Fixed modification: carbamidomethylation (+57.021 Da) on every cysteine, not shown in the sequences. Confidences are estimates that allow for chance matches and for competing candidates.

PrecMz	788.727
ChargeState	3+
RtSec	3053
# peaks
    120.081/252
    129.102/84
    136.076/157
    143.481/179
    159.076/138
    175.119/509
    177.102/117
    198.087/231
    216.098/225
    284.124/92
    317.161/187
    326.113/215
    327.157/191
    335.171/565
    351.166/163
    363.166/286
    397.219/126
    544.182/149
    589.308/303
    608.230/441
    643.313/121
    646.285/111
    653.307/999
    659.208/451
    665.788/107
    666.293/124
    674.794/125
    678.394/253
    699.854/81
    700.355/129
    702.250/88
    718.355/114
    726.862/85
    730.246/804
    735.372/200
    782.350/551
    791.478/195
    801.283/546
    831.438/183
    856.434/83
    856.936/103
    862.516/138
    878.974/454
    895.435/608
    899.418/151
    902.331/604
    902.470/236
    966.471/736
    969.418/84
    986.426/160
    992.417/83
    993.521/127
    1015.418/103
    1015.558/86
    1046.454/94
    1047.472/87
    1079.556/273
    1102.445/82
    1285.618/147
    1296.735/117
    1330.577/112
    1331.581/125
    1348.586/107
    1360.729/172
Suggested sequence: TGGYNDPGNKPALIALEPM(+15.99)YAR (0.99)
Mods: oxidation on M19 | Monoisotopic mass: 2363.1580 Da | Source protein: Mitotic chromosome and X-chromosome-associated protein mix-1 (mix-1, Q09591) | Residues: 678-699 | Protein's organism: Caenorhabditis elegans | Measured neutral mass: 2363.159 Da | Peptide ends: one end was not made by the enzyme
Peak assignments:
| m/z | ion |
|---|---|
| 175.119 | y(1) +R |
| 653.307 | y(5) |
| 327.157 | y(5)^2 |
| 782.350 | y(6) +E |
| 895.435 | y(7) +L |
| 966.471 | y(8) +A |
| 1079.556 | y(9) +I |
| 1360.729 | y(12) +PAL |
| 878.974 | y(16)^2 |
| 159.076 | b(2) +TG |
| 216.098 | b(3) +G |
| 608.230 | b(6) +YND |
| 1285.618 | b(13) |
| 643.313 | b(13)^2 |
| 699.854 | b(14)^2 +I |
| 735.372 | b(15)^2 +A |
| 856.434 | b(17)^2 +LE |
| 589.308 | y(5)-CH4SO |
| 718.355 | y(6)-CH4SO |
| 831.438 | y(7)-CH4SO |
| 902.470 | y(8)-CH4SO |
| 1015.558 | y(9)-CH4SO |
| 1296.735 | y(12)-CH4SO |
| 198.087 | b(3)-H2O |
| 986.426 | b(10)-H2O |
| 726.862 | b(15)-NH3^2 |
| 397.219 | internal PGNK |
| 136.076 | imm(Y) |
| 700.355 | b(14)^2 M+1 |
| 856.936 | b(17)^2 M+1 |

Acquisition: Material from Caenorhabditis elegans was analysed. Experimental condition: treatment: BS3 cross-linking; dose: 0.5 mM BS3; extract: in-gel trypsin digest of cross-linked bands. The proteins were cleaved with trypsin. Source instrument: Orbitrap Ascend.